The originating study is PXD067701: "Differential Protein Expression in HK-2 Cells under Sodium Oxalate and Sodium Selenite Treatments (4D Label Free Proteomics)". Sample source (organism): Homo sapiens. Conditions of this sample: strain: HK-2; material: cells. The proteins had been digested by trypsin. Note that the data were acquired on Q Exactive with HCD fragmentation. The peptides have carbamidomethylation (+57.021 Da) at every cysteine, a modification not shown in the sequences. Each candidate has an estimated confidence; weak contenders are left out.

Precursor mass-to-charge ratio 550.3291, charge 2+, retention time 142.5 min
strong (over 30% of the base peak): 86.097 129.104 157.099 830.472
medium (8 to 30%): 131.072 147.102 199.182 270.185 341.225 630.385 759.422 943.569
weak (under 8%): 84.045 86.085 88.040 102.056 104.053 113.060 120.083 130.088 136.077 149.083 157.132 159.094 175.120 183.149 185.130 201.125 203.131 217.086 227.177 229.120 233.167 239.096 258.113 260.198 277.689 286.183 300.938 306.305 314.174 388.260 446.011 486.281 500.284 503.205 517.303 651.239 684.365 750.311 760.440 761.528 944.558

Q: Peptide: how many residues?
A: 10 residues long.

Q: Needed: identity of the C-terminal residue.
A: K, lysine.

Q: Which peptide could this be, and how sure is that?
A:
1. GVLALEELQK [secure]

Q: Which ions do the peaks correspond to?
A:
  84.05 E-H2O immonium
  86.10 L/I immonium
  102.06 E immonium
  129.10 a(2)
  130.09 y(1)-NH3
  157.10 b(2)
  185.13 int LA
  270.19 b(3)
  314.17 int ALE
  341.23 b(4)
  388.26 y(3)
  517.30 y(4)
  830.47 y(7)

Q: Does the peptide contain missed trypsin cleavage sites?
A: No.

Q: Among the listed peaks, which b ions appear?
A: b2, b3 and b4.

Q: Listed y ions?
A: y3, y4 and y7.